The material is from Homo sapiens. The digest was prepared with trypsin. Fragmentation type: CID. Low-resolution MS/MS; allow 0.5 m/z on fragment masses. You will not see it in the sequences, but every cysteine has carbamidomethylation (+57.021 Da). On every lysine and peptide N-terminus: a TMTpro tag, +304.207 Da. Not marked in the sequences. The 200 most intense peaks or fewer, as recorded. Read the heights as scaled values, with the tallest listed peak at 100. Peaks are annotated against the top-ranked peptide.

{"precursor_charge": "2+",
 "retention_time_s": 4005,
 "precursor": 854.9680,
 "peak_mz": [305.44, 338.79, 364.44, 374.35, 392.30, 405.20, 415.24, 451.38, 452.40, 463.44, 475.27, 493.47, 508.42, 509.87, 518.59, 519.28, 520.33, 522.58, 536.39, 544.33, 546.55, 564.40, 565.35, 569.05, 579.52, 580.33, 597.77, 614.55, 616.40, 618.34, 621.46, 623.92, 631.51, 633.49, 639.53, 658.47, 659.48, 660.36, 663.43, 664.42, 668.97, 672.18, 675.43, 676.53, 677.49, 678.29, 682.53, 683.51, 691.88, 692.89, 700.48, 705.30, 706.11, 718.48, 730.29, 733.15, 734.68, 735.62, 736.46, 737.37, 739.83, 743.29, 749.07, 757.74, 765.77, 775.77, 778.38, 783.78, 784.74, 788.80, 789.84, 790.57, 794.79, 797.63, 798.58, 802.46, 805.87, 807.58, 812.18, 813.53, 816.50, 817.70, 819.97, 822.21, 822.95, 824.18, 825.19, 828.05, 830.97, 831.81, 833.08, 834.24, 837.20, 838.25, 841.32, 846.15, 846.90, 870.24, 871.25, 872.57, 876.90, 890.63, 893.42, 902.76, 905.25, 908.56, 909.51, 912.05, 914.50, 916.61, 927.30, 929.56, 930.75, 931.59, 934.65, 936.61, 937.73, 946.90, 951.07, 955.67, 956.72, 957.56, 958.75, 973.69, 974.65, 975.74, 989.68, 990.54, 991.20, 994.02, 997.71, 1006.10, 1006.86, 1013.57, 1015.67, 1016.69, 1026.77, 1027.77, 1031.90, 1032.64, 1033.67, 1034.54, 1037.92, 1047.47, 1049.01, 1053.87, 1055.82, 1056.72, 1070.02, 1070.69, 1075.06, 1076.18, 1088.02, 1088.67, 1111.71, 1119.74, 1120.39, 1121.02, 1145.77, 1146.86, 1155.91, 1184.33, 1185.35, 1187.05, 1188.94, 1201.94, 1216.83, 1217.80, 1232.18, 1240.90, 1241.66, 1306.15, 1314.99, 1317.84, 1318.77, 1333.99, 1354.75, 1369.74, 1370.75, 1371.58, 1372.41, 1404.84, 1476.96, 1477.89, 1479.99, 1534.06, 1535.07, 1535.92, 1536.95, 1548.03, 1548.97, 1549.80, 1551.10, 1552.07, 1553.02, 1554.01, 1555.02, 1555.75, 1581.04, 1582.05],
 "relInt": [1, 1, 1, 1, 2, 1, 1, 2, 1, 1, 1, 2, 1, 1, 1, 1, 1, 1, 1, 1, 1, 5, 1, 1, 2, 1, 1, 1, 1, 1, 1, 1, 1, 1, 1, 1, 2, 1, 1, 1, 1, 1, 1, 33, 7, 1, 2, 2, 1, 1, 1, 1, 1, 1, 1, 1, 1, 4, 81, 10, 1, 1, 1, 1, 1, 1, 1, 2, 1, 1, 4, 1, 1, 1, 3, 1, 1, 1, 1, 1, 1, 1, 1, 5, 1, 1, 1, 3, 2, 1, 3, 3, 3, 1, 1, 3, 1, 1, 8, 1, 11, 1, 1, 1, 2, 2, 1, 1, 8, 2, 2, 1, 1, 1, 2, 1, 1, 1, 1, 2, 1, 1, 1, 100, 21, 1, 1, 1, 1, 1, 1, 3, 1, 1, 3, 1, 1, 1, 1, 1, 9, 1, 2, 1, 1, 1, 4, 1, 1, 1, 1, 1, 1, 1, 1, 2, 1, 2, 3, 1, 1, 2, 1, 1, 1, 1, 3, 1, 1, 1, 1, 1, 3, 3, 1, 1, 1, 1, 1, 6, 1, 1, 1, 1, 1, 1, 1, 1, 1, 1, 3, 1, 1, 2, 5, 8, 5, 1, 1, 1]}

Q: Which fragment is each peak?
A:
392.30 → b1
676.53 → y6
677.49 → y6 isotope
736.46 → b5
737.37 → b5 isotope
846.15 → parent-18(2+)
934.65 → b7
955.67 → y9-18
956.72 → y9-18 isotope
973.69 → y9
974.65 → y9 isotope
1015.67 → b8-18
1016.69 → b8-18 isotope
1033.67 → b8
1034.54 → b8 isotope
1145.77 → y11
1146.86 → y11 isotope
1216.83 → y12
1217.80 → y12 isotope
1317.84 → y13
1318.77 → y13 isotope

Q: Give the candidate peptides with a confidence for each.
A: STAGDPTVPGSLFR
Certainty: almost certain, 99%

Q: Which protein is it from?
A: Conserved oligomeric Golgi complex subunit 1 (COG1, Q8WTW3), residues 942 to 955.

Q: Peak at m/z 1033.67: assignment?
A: The peak at m/z 1033.67 is b8: the first 8 residues (STAGDPTV), charge 1+.

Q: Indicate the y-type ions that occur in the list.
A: y6, y9, y11, y12 and y13.

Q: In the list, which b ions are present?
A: b1, b5, b7 and b8.